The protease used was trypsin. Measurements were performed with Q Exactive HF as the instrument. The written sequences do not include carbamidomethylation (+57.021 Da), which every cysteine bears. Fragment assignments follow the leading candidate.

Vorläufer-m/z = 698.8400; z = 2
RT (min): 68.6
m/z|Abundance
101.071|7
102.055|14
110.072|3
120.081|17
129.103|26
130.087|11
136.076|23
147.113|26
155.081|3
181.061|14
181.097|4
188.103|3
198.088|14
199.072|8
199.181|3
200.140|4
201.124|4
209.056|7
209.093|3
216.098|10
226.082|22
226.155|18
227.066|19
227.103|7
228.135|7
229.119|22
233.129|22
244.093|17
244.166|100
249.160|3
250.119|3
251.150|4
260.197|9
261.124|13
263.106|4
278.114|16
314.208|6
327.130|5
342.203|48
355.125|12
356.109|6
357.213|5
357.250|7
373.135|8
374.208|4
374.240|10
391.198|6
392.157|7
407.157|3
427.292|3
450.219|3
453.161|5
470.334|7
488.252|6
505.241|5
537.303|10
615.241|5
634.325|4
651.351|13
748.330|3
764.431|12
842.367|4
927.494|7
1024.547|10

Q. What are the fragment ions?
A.
- y1, 147.113
- y2, 260.197
- y3, 374.240
- y4, 537.303
- y5, 651.351
- y6, 764.431
- y7, 927.494
- y8, 1024.547
- b2, 244.093
- b3, 373.135
- y1-H2O, 129.103
- y1-NH3, 130.087
- y3-NH3, 357.213
- y5-NH3, 634.325
- y6-NH3^2, 374.208
- b2-H2O, 226.082
- b2-NH3, 227.066
- b3-H2O, 355.125
- b3-NH3, 356.109
- b4-NH3, 453.161
- b5-H2O, 615.241
- b7-H2O, 842.367
- a1, 101.071
- a2, 216.098
- int YLN, 391.198
- int NYN, 392.157
- int PYLN, 488.252
- int LNYN, 505.241
- imm. E, 102.055
- imm. Y, 136.076

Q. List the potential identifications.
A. QDEPYLNYNLK
Est. probability: 99%